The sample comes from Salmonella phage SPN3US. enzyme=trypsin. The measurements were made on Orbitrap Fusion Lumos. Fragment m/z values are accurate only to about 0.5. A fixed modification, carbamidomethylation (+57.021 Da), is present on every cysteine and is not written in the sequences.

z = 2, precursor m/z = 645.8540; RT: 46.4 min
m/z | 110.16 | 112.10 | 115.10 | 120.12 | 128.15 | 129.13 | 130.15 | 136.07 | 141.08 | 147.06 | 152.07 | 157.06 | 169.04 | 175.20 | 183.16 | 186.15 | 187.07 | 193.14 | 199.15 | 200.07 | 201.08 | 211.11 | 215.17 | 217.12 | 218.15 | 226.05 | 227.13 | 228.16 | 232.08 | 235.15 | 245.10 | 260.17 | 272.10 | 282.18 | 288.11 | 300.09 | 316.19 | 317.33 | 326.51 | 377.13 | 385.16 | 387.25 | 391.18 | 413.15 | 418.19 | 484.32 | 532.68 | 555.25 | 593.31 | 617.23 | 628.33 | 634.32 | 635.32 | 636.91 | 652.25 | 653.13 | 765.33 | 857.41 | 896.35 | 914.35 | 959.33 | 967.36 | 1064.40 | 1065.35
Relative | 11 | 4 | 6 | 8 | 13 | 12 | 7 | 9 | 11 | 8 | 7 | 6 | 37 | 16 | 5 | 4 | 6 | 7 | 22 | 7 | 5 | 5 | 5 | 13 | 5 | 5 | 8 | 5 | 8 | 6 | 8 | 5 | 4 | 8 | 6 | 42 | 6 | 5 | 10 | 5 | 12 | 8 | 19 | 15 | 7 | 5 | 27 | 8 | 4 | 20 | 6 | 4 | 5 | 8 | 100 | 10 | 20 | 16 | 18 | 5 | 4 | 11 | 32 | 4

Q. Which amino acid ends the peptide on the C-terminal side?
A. Arginine, R.

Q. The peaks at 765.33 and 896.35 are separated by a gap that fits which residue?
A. The residue mass of methionine (M) is 131.04, which matches the gap of 131.02.

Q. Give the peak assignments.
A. 175.20 y1 +R, 232.08 y2 +G, 418.19 y4 +GE, 555.25 y5 +H, 652.25 y6 +P, 326.51 y6 2+, 765.33 y7 +L, 896.35 y8 +M, 967.36 y9 +A, 484.32 y9 2+, 1064.40 y10 +P, 532.68 y10 2+, 227.13 b2 +LL, 157.06 y1-H2O, 634.32 y6-H2O, 635.32 y6-NH3, 377.13 b4-H2O, 199.15 a2, 636.91 prec-H2O 2+, 110.16 H immonium, 653.13 y6 iso1, 1065.35 y10 iso1

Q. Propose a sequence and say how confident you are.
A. LLPAMLPHGEGR (firm, 99%)